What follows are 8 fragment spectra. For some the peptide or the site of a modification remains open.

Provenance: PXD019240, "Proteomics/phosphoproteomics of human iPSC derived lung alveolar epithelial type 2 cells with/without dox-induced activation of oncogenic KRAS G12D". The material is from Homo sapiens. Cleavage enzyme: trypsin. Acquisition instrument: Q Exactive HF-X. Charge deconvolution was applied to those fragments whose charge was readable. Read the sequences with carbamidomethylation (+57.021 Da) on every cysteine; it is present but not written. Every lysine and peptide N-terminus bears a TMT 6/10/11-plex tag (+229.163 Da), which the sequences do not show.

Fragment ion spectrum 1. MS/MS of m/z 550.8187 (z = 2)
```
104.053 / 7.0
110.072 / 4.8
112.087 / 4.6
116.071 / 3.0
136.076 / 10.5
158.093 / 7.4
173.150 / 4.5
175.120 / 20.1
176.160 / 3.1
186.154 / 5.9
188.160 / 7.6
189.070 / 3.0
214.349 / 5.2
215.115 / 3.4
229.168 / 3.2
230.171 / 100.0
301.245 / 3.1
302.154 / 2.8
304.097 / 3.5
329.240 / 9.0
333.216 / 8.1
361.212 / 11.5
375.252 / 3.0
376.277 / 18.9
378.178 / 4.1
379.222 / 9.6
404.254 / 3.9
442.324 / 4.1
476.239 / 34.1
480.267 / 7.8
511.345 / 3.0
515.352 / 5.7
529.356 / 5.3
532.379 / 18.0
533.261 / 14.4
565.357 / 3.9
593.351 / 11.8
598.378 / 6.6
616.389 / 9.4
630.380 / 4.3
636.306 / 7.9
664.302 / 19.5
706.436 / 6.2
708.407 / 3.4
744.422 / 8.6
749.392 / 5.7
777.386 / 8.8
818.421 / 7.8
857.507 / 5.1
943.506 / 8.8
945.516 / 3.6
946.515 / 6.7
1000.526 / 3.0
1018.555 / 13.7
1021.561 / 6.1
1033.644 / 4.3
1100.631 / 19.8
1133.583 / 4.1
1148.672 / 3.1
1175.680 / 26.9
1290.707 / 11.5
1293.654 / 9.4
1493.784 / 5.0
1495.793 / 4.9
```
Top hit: YSIIYGR
Estimated probability: 90%
Other contenders: none in contention
Matched peaks:
```
104.053 / 7.0 ?
110.072 / 4.8 ?
112.087 / 4.6 R-NH3 immonium
116.071 / 3.0 ?
136.076 / 10.5 Y immonium
158.093 / 7.4 y1-NH3+
173.150 / 4.5 ?
175.120 / 20.1 y1+
176.160 / 3.1 ?
186.154 / 5.9 ?
188.160 / 7.6 ?
189.070 / 3.0 ?
214.349 / 5.2 ?
215.115 / 3.4 y2-NH3+
229.168 / 3.2 ?
230.171 / 100.0 intact tag
301.245 / 3.1 ?
302.154 / 2.8 ?
304.097 / 3.5 ?
329.240 / 9.0 ?
333.216 / 8.1 ?
361.212 / 11.5 ?
375.252 / 3.0 ?
376.277 / 18.9 ?
378.178 / 4.1 y3-NH3+
379.222 / 9.6 ?
404.254 / 3.9 ?
442.324 / 4.1 ?
476.239 / 34.1 ?
480.267 / 7.8 b2+
511.345 / 3.0 ?
515.352 / 5.7 ?
529.356 / 5.3 ?
532.379 / 18.0 ?
533.261 / 14.4 ?
565.357 / 3.9 a3+
593.351 / 11.8 b3+
598.378 / 6.6 ?
616.389 / 9.4 ?
630.380 / 4.3 ?
636.306 / 7.9 ?
664.302 / 19.5 ?
706.436 / 6.2 b4+
708.407 / 3.4 y6+
744.422 / 8.6 ?
749.392 / 5.7 ?
777.386 / 8.8 ?
818.421 / 7.8 ?
857.507 / 5.1 ?
943.506 / 8.8 ?
945.516 / 3.6 ?
946.515 / 6.7 ?
1000.526 / 3.0 ?
1018.555 / 13.7 ?
1021.561 / 6.1 ?
1033.644 / 4.3 ?
1100.631 / 19.8 parent+
1133.583 / 4.1 ?
1148.672 / 3.1 ?
1175.680 / 26.9 ?
1290.707 / 11.5 ?
1293.654 / 9.4 ?
1493.784 / 5.0 ?
1495.793 / 4.9 ?
```

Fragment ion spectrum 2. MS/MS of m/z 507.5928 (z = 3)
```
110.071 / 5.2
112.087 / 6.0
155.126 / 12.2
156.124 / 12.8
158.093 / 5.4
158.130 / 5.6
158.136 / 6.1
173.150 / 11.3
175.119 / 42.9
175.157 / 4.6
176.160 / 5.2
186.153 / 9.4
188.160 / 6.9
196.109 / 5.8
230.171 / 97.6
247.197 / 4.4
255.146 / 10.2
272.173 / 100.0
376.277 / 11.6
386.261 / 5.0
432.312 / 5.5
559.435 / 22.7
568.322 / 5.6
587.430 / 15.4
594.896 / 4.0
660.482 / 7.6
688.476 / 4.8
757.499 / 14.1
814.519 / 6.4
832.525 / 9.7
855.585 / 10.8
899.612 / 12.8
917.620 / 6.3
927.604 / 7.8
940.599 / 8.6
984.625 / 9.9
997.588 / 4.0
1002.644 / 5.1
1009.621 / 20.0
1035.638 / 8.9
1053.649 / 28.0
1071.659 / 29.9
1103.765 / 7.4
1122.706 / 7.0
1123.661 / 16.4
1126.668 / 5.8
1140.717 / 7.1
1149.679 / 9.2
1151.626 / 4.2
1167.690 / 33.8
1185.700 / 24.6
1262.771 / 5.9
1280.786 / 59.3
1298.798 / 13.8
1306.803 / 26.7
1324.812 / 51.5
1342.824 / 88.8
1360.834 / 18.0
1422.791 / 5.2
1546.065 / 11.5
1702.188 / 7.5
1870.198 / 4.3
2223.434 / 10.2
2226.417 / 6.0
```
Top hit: KTS[Phospho]GLGS[Phospho]PR
Estimated probability: 98%
Other contenders: none in contention
Matched peaks:
```
110.071 / 5.2 ?
112.087 / 6.0 R-NH3 immonium
155.126 / 12.2 ?
156.124 / 12.8 ?
158.093 / 5.4 y1-NH3+
158.130 / 5.6 ?
158.136 / 6.1 ?
173.150 / 11.3 ?
175.119 / 42.9 y1+
175.157 / 4.6 ?
176.160 / 5.2 ?
186.153 / 9.4 ?
188.160 / 6.9 ?
196.109 / 5.8 ?
230.171 / 97.6 intact tag
247.197 / 4.4 ?
255.146 / 10.2 y2-NH3+
272.173 / 100.0 y2+
376.277 / 11.6 ?
386.261 / 5.0 ?
432.312 / 5.5 ?
559.435 / 22.7 a1+
568.322 / 5.6 y6-H3PO4+
587.430 / 15.4 b1+
594.896 / 4.0 ?
660.482 / 7.6 a2+
688.476 / 4.8 b2+
757.499 / 14.1 b3-H3PO4+
814.519 / 6.4 b4-H3PO4+
832.525 / 9.7 ?
855.585 / 10.8 ?
899.612 / 12.8 ?
917.620 / 6.3 ?
927.604 / 7.8 b5-H3PO4+
940.599 / 8.6 ?
984.625 / 9.9 b6-H3PO4+
997.588 / 4.0 ?
1002.644 / 5.1 ?
1009.621 / 20.0 ?
1035.638 / 8.9 ?
1053.649 / 28.0 ?
1071.659 / 29.9 ?
1103.765 / 7.4 ?
1122.706 / 7.0 ?
1123.661 / 16.4 ?
1126.668 / 5.8 ?
1140.717 / 7.1 ?
1149.679 / 9.2 ?
1151.626 / 4.2 b7-H3PO4+
1167.690 / 33.8 ?
1185.700 / 24.6 ?
1262.771 / 5.9 ?
1280.786 / 59.3 ?
1298.798 / 13.8 ?
1306.803 / 26.7 ?
1324.812 / 51.5 ?
1342.824 / 88.8 ?
1360.834 / 18.0 ?
1422.791 / 5.2 ?
1546.065 / 11.5 ?
1702.188 / 7.5 ?
1870.198 / 4.3 ?
2223.434 / 10.2 ?
2226.417 / 6.0 ?
```

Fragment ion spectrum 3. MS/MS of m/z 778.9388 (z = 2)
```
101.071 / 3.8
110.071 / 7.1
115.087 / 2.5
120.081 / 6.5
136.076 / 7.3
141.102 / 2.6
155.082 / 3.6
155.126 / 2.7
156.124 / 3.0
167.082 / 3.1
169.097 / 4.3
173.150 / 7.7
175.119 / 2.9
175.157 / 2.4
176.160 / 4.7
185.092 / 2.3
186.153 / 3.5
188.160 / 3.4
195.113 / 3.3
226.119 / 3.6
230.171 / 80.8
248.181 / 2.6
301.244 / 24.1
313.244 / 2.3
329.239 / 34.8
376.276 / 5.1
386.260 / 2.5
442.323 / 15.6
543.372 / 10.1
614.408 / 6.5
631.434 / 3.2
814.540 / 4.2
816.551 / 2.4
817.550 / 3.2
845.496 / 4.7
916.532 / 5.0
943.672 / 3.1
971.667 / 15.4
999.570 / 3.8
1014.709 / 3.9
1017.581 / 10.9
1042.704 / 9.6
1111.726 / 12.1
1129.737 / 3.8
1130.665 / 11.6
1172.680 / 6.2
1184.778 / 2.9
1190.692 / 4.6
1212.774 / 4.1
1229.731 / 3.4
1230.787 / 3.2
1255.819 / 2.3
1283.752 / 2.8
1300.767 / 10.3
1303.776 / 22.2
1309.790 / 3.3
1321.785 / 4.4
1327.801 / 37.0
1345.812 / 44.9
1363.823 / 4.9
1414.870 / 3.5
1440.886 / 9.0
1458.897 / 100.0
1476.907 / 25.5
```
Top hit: VLTAKAST[Phospho]DL
Estimated probability: 90%
Other contenders: VLTAKAS[Phospho]TDL - 10%
The site of the modification is ambiguous.
Matched peaks (top candidate):
```
101.071 / 3.8 ?
110.071 / 7.1 ?
115.087 / 2.5 ?
120.081 / 6.5 ?
136.076 / 7.3 ?
141.102 / 2.6 ?
155.082 / 3.6 ?
155.126 / 2.7 ?
156.124 / 3.0 ?
167.082 / 3.1 ?
169.097 / 4.3 ?
173.150 / 7.7 ?
175.119 / 2.9 ?
175.157 / 2.4 ?
176.160 / 4.7 ?
185.092 / 2.3 ?
186.153 / 3.5 ?
188.160 / 3.4 ?
195.113 / 3.3 ?
226.119 / 3.6 ?
230.171 / 80.8 intact tag
248.181 / 2.6 ?
301.244 / 24.1 a1+
313.244 / 2.3 ?
329.239 / 34.8 b1+
376.276 / 5.1 ?
386.260 / 2.5 ?
442.323 / 15.6 b2+
543.372 / 10.1 b3+
614.408 / 6.5 b4+
631.434 / 3.2 ?
814.540 / 4.2 ?
816.551 / 2.4 ?
817.550 / 3.2 ?
845.496 / 4.7 y6-H3PO4+
916.532 / 5.0 y7-H3PO4+
943.672 / 3.1 a5+
971.667 / 15.4 b5+
999.570 / 3.8 ?
1014.709 / 3.9 a6+
1017.581 / 10.9 y8-H3PO4+
1042.704 / 9.6 b6+
1111.726 / 12.1 b7-H2O+
1129.737 / 3.8 b7+
1130.665 / 11.6 y9-H3PO4+
1172.680 / 6.2 ?
1184.778 / 2.9 ?
1190.692 / 4.6 ?
1212.774 / 4.1 b8-H3PO4+
1229.731 / 3.4 ?
1230.787 / 3.2 ?
1255.819 / 2.3 ?
1283.752 / 2.8 ?
1300.767 / 10.3 ?
1303.776 / 22.2 ?
1309.790 / 3.3 ?
1321.785 / 4.4 ?
1327.801 / 37.0 b9-H3PO4+
1345.812 / 44.9 ?
1363.823 / 4.9 ?
1414.870 / 3.5 ?
1440.886 / 9.0 ?
1458.897 / 100.0 ?
1476.907 / 25.5 ?
```

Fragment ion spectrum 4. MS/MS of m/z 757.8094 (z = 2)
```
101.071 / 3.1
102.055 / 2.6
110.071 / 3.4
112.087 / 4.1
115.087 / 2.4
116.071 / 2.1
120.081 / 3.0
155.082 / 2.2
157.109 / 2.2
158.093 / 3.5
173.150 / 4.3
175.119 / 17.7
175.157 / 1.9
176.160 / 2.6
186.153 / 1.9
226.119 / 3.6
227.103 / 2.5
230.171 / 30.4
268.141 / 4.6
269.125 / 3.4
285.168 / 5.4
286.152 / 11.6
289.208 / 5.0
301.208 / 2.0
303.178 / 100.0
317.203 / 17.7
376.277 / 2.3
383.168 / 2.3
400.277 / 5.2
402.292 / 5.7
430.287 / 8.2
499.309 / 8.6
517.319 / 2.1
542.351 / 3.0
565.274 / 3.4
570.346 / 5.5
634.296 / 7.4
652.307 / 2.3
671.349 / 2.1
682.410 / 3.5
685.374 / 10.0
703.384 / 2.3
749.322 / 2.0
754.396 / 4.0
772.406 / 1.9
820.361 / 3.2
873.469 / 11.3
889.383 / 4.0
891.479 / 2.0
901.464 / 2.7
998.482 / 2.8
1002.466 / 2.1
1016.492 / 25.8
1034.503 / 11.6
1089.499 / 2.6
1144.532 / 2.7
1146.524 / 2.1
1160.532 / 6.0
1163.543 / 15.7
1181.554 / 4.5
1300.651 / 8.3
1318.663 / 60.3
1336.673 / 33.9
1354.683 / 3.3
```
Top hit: SIS[Phospho]ADS[Phospho]FDQR
Estimated probability: 99%
Other contenders: none in contention
Matched peaks:
```
101.071 / 3.1 Q immonium
102.055 / 2.6 ?
110.071 / 3.4 ?
112.087 / 4.1 R-NH3 immonium
115.087 / 2.4 ?
116.071 / 2.1 ?
120.081 / 3.0 F immonium
155.082 / 2.2 ?
157.109 / 2.2 y1-H2O+
158.093 / 3.5 y1-NH3+
173.150 / 4.3 ?
175.119 / 17.7 y1+
175.157 / 1.9 ?
176.160 / 2.6 ?
186.153 / 1.9 ?
226.119 / 3.6 ?
227.103 / 2.5 ?
230.171 / 30.4 intact tag
268.141 / 4.6 ?
269.125 / 3.4 ?
285.168 / 5.4 y2-H2O+
286.152 / 11.6 y2-NH3+
289.208 / 5.0 a1+
301.208 / 2.0 ?
303.178 / 100.0 y2+
317.203 / 17.7 b1+
376.277 / 2.3 ?
383.168 / 2.3 ?
400.277 / 5.2 ?
402.292 / 5.7 a2+
430.287 / 8.2 b2+
499.309 / 8.6 b3-H3PO4+
517.319 / 2.1 ?
542.351 / 3.0 ?
565.274 / 3.4 y4+
570.346 / 5.5 b4-H3PO4+
634.296 / 7.4 y5-H3PO4+
652.307 / 2.3 ?
671.349 / 2.1 ?
682.410 / 3.5 ?
685.374 / 10.0 b5-H3PO4+
703.384 / 2.3 ?
749.322 / 2.0 y6-H3PO4+
754.396 / 4.0 ?
772.406 / 1.9 ?
820.361 / 3.2 y7-H3PO4+
873.469 / 11.3 ?
889.383 / 4.0 ?
891.479 / 2.0 ?
901.464 / 2.7 ?
998.482 / 2.8 ?
1002.466 / 2.1 ?
1016.492 / 25.8 ?
1034.503 / 11.6 ?
1089.499 / 2.6 ?
1144.532 / 2.7 ?
1146.524 / 2.1 ?
1160.532 / 6.0 ?
1163.543 / 15.7 ?
1181.554 / 4.5 ?
1300.651 / 8.3 ?
1318.663 / 60.3 ?
1336.673 / 33.9 ?
1354.683 / 3.3 ?
```

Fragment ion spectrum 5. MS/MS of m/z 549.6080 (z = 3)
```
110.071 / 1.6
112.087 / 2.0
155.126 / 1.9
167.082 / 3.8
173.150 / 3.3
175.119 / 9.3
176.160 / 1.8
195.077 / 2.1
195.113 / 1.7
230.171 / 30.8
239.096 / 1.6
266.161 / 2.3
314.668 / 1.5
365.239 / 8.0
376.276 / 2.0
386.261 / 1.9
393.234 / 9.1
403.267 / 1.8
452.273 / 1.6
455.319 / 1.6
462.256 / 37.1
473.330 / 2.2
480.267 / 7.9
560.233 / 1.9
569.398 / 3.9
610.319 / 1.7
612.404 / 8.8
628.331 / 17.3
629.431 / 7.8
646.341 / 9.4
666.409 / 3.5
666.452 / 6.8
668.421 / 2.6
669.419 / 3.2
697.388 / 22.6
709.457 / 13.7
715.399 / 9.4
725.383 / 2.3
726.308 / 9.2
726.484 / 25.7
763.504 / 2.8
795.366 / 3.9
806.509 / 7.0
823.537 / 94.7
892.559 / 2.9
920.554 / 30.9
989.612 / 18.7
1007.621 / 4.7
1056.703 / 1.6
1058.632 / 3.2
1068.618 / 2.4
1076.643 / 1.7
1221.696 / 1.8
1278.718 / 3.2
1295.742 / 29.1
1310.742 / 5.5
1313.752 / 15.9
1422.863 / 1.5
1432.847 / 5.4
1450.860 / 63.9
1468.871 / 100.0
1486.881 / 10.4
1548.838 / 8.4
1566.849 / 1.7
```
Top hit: YS[Phospho]PS[Phospho]PPPKR
Estimated probability: 99%
Other contenders: none in contention
Matched peaks:
```
110.071 / 1.6 ?
112.087 / 2.0 R-NH3 immonium
155.126 / 1.9 ?
167.082 / 3.8 ?
173.150 / 3.3 ?
175.119 / 9.3 y1+
176.160 / 1.8 ?
195.077 / 2.1 ?
195.113 / 1.7 ?
230.171 / 30.8 intact tag
239.096 / 1.6 ?
266.161 / 2.3 ?
314.668 / 1.5 ?
365.239 / 8.0 a1+
376.276 / 2.0 ?
386.261 / 1.9 ?
393.234 / 9.1 b1+
403.267 / 1.8 ?
452.273 / 1.6 ?
455.319 / 1.6 ?
462.256 / 37.1 b2-H3PO4+
473.330 / 2.2 ?
480.267 / 7.9 ?
560.233 / 1.9 b2+
569.398 / 3.9 ?
610.319 / 1.7 ?
612.404 / 8.8 y3-NH3+
628.331 / 17.3 ?
629.431 / 7.8 y3+
646.341 / 9.4 ?
666.409 / 3.5 ?
666.452 / 6.8 ?
668.421 / 2.6 ?
669.419 / 3.2 ?
697.388 / 22.6 ?
709.457 / 13.7 y4-NH3+
715.399 / 9.4 ?
725.383 / 2.3 ?
726.308 / 9.2 b4-H3PO4+
726.484 / 25.7 y4+
763.504 / 2.8 ?
795.366 / 3.9 ?
806.509 / 7.0 y5-NH3+
823.537 / 94.7 y5+
892.559 / 2.9 y6-H3PO4+
920.554 / 30.9 ?
989.612 / 18.7 y7-H3PO4+
1007.621 / 4.7 ?
1056.703 / 1.6 ?
1058.632 / 3.2 ?
1068.618 / 2.4 ?
1076.643 / 1.7 ?
1221.696 / 1.8 ?
1278.718 / 3.2 ?
1295.742 / 29.1 ?
1310.742 / 5.5 ?
1313.752 / 15.9 ?
1422.863 / 1.5 ?
1432.847 / 5.4 ?
1450.860 / 63.9 ?
1468.871 / 100.0 ?
1486.881 / 10.4 ?
1548.838 / 8.4 ?
1566.849 / 1.7 ?
```

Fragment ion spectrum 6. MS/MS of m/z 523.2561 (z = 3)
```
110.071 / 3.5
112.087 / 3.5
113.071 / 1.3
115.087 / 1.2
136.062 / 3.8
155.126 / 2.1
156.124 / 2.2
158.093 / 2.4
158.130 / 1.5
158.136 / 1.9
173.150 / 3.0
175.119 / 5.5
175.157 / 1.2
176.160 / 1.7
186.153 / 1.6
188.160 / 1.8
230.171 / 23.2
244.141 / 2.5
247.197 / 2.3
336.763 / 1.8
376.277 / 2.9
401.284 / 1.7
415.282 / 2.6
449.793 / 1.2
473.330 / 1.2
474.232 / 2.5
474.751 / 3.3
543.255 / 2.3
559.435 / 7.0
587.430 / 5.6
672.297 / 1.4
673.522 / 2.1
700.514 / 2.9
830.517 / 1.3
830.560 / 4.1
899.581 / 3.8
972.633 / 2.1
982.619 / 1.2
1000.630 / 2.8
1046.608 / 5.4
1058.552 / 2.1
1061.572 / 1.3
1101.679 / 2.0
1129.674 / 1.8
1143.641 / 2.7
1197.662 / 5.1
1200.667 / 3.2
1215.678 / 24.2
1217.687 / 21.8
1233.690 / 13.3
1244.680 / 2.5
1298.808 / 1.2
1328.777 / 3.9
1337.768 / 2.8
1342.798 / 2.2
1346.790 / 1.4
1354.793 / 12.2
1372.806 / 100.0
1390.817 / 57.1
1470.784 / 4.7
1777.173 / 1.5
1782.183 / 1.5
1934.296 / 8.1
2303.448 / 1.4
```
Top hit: KLES[Phospho]TES[Phospho]R
Estimated probability: 85%
Other contenders: KLES[Phospho]T[Phospho]ESR - 5%
The site of the modification is ambiguous.
Matched peaks (top candidate):
```
110.071 / 3.5 ?
112.087 / 3.5 R-NH3 immonium
113.071 / 1.3 ?
115.087 / 1.2 ?
136.062 / 3.8 ?
155.126 / 2.1 ?
156.124 / 2.2 ?
158.093 / 2.4 y1-NH3+
158.130 / 1.5 ?
158.136 / 1.9 ?
173.150 / 3.0 ?
175.119 / 5.5 y1+
175.157 / 1.2 ?
176.160 / 1.7 ?
186.153 / 1.6 ?
188.160 / 1.8 ?
230.171 / 23.2 intact tag
244.141 / 2.5 y2-H3PO4+
247.197 / 2.3 ?
336.763 / 1.8 ?
376.277 / 2.9 ?
401.284 / 1.7 ?
415.282 / 2.6 b3++
449.793 / 1.2 b4-H3PO4++
473.330 / 1.2 ?
474.232 / 2.5 y4-H3PO4+
474.751 / 3.3 ?
543.255 / 2.3 ?
559.435 / 7.0 a1+
587.430 / 5.6 b1+
672.297 / 1.4 ?
673.522 / 2.1 ?
700.514 / 2.9 b2+
830.517 / 1.3 ?
830.560 / 4.1 ?
899.581 / 3.8 ?
972.633 / 2.1 ?
982.619 / 1.2 ?
1000.630 / 2.8 ?
1046.608 / 5.4 ?
1058.552 / 2.1 ?
1061.572 / 1.3 ?
1101.679 / 2.0 ?
1129.674 / 1.8 ?
1143.641 / 2.7 ?
1197.662 / 5.1 ?
1200.667 / 3.2 ?
1215.678 / 24.2 ?
1217.687 / 21.8 ?
1233.690 / 13.3 ?
1244.680 / 2.5 ?
1298.808 / 1.2 ?
1328.777 / 3.9 ?
1337.768 / 2.8 ?
1342.798 / 2.2 ?
1346.790 / 1.4 ?
1354.793 / 12.2 ?
1372.806 / 100.0 ?
1390.817 / 57.1 ?
1470.784 / 4.7 ?
1777.173 / 1.5 ?
1782.183 / 1.5 ?
1934.296 / 8.1 ?
2303.448 / 1.4 ?
```

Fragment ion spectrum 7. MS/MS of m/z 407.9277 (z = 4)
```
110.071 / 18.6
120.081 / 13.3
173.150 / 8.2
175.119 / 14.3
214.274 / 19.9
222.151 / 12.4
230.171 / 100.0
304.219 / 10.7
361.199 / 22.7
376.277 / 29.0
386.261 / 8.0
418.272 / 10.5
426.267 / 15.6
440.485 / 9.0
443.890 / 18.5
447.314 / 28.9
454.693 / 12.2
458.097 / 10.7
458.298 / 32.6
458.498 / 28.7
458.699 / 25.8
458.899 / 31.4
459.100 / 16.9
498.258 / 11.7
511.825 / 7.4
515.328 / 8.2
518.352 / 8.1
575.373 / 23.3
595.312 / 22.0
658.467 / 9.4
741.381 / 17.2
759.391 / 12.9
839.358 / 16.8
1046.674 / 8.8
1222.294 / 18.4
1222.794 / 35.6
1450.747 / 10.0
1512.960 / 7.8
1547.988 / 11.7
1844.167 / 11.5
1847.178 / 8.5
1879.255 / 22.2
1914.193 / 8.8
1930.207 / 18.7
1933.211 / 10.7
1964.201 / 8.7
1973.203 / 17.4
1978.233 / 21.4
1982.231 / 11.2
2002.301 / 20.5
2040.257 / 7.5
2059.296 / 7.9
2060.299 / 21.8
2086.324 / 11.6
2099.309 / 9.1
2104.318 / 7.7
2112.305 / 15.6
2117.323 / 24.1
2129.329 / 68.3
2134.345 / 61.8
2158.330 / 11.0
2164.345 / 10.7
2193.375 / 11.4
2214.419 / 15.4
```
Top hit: GVMM[Oxidation]T[Phospho]AAS[Phospho]GSRR
Estimated probability: 20%
Other contenders: GVM[Oxidation]MT[Phospho]AAS[Phospho]GSRR - 20%; GVM[Oxidation]MT[Phospho]AASGS[Phospho]RR - 10%; GVM[Oxidation]MTAAS[Phospho]GS[Phospho]RR - 5%; something else - 45%
The site of the modification is ambiguous.
Matched peaks (top candidate):
```
110.071 / 18.6 ?
120.081 / 13.3 ?
173.150 / 8.2 ?
175.119 / 14.3 y1+
214.274 / 19.9 ?
222.151 / 12.4 ?
230.171 / 100.0 intact tag
304.219 / 10.7 ?
361.199 / 22.7 ?
376.277 / 29.0 ?
386.261 / 8.0 b2+
418.272 / 10.5 ?
426.267 / 15.6 ?
440.485 / 9.0 ?
443.890 / 18.5 ?
447.314 / 28.9 ?
454.693 / 12.2 ?
458.097 / 10.7 ?
458.298 / 32.6 ?
458.498 / 28.7 ?
458.699 / 25.8 ?
458.899 / 31.4 ?
459.100 / 16.9 ?
498.258 / 11.7 ?
511.825 / 7.4 ?
515.328 / 8.2 ?
518.352 / 8.1 ?
575.373 / 23.3 ?
595.312 / 22.0 ?
658.467 / 9.4 ?
741.381 / 17.2 ?
759.391 / 12.9 ?
839.358 / 16.8 ?
1046.674 / 8.8 ?
1222.294 / 18.4 ?
1222.794 / 35.6 ?
1450.747 / 10.0 ?
1512.960 / 7.8 ?
1547.988 / 11.7 ?
1844.167 / 11.5 ?
1847.178 / 8.5 ?
1879.255 / 22.2 ?
1914.193 / 8.8 ?
1930.207 / 18.7 ?
1933.211 / 10.7 ?
1964.201 / 8.7 ?
1973.203 / 17.4 ?
1978.233 / 21.4 ?
1982.231 / 11.2 ?
2002.301 / 20.5 ?
2040.257 / 7.5 ?
2059.296 / 7.9 ?
2060.299 / 21.8 ?
2086.324 / 11.6 ?
2099.309 / 9.1 ?
2104.318 / 7.7 ?
2112.305 / 15.6 ?
2117.323 / 24.1 ?
2129.329 / 68.3 ?
2134.345 / 61.8 ?
2158.330 / 11.0 ?
2164.345 / 10.7 ?
2193.375 / 11.4 ?
2214.419 / 15.4 ?
```

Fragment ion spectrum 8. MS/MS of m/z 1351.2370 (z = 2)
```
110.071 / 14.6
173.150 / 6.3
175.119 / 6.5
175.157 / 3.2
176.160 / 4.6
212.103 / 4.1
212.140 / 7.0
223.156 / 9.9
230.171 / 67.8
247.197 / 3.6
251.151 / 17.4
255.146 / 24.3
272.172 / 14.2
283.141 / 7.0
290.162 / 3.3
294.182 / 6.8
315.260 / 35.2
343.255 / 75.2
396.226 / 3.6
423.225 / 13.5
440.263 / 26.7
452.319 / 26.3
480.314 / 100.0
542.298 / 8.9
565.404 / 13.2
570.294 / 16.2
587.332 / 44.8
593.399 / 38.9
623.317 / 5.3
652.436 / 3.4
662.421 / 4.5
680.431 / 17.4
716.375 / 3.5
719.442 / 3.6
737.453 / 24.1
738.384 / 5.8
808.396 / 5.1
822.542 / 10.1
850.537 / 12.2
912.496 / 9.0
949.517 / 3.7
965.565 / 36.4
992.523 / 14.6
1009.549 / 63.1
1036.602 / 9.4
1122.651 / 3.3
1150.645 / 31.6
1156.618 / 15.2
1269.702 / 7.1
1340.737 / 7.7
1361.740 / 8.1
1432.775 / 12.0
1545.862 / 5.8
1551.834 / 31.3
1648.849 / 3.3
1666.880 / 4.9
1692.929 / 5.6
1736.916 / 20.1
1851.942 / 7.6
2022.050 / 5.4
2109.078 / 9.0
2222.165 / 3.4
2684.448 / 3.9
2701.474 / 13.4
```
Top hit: LHLSGIDANPNALFPPVEFPAPR
Estimated probability: 99%
Other contenders: none in contention
Matched peaks:
```
110.071 / 14.6 H immonium
173.150 / 6.3 ?
175.119 / 6.5 y1+
175.157 / 3.2 ?
176.160 / 4.6 ?
212.103 / 4.1 internal-NP
212.140 / 7.0 ?
223.156 / 9.9 internal-HL-CO
230.171 / 67.8 intact tag
247.197 / 3.6 ?
251.151 / 17.4 internal-HL
255.146 / 24.3 y2-NH3+
272.172 / 14.2 y2+
283.141 / 7.0 internal-ANP
290.162 / 3.3 ?
294.182 / 6.8 internal-PPV
315.260 / 35.2 a1+
343.255 / 75.2 b1+
396.226 / 3.6 internal-PNAL
423.225 / 13.5 internal-PPVE
440.263 / 26.7 y4+
452.319 / 26.3 a2+
480.314 / 100.0 b2+
542.298 / 8.9 ?
565.404 / 13.2 a3+
570.294 / 16.2 internal-PPVEF
587.332 / 44.8 y5+
593.399 / 38.9 b3+
623.317 / 5.3 ?
652.436 / 3.4 a4+
662.421 / 4.5 b4-H2O+
680.431 / 17.4 b4+
716.375 / 3.5 y6+
719.442 / 3.6 b5-H2O+
737.453 / 24.1 b5+
738.384 / 5.8 ?
808.396 / 5.1 ?
822.542 / 10.1 a6+
850.537 / 12.2 b6+
912.496 / 9.0 y8+
949.517 / 3.7 ?
965.565 / 36.4 b7+
992.523 / 14.6 y9-NH3+
1009.549 / 63.1 y9+
1036.602 / 9.4 b8+
1122.651 / 3.3 a9+
1150.645 / 31.6 b9+
1156.618 / 15.2 y10+
1269.702 / 7.1 y11+
1340.737 / 7.7 y12+
1361.740 / 8.1 b11+
1432.775 / 12.0 b12+
1545.862 / 5.8 b13+
1551.834 / 31.3 y14+
1648.849 / 3.3 y15-NH3+
1666.880 / 4.9 ?
1692.929 / 5.6 b14+
1736.916 / 20.1 y16+
1851.942 / 7.6 y17+
2022.050 / 5.4 y19+
2109.078 / 9.0 y20+
2222.165 / 3.4 y21+
2684.448 / 3.9 ?
2701.474 / 13.4 parent+
```